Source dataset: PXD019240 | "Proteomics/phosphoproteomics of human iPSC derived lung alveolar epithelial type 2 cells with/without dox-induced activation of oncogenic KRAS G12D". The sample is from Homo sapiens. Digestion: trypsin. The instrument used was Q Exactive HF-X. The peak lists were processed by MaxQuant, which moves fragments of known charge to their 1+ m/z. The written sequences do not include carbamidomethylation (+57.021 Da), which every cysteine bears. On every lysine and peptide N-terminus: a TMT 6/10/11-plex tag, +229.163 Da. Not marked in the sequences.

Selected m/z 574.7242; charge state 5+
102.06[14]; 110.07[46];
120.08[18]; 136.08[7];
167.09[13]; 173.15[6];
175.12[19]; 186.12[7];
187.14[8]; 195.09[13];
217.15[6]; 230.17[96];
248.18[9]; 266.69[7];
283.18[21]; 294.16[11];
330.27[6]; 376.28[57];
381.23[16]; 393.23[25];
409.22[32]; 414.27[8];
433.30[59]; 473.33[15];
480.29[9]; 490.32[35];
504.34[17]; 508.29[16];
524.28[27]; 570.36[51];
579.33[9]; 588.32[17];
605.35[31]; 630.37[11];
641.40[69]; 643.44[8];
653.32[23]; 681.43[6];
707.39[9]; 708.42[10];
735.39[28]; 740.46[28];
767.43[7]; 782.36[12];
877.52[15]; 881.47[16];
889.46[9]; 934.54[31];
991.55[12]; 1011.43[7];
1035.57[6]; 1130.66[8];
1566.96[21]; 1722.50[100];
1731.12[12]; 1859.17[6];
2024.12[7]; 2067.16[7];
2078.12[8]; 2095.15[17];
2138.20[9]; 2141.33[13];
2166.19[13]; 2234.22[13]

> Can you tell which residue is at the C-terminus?
Lysine [K].

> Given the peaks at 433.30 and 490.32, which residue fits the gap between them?
The residue mass of glycine (G) is 57.02, which matches the gap of 57.02.

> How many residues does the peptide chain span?
18 residues in total.

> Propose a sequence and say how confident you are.
YMEENDQLKKGAAVDGGK
Estimated probability: 99%
Other possibilities: none close

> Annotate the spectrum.
  376.28 y(1)
  433.30 y(2)
  217.15 y(2)++
  490.32 y(3)
  605.35 y(4)
  1731.12 y(11)
  1859.17 y(12)
  393.23 b(1)
  524.28 b(2)
  653.32 b(3)
  782.36 b(4)
  1011.43 b(6)
  2024.12 b(11)
  2095.15 b(12)
  2166.19 b(13)
  588.32 y(4)-NH3
  2078.12 b(12)-NH3
  2067.16 a(12)
  2138.20 a(13)
  102.06 imm. E
  136.08 imm. Y
  230.17 tag ion